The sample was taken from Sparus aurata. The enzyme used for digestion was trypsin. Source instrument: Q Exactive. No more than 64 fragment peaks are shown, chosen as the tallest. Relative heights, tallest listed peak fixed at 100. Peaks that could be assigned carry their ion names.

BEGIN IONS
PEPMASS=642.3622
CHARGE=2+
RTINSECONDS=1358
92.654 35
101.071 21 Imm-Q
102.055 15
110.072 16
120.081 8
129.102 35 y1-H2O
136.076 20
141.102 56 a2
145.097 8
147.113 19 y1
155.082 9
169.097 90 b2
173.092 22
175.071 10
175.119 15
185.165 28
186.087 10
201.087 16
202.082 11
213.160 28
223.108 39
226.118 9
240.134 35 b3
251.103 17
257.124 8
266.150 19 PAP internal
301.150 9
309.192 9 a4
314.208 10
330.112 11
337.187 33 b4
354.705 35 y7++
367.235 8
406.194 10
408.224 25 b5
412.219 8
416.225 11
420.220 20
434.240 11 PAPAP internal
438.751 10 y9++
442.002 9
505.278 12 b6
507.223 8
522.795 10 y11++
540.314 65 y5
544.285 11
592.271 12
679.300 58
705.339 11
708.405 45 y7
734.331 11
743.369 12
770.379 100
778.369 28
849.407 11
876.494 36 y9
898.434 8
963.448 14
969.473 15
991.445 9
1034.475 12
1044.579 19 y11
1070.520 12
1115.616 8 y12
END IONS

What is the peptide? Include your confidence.
APAPAPAPAPPAQK, probability 99%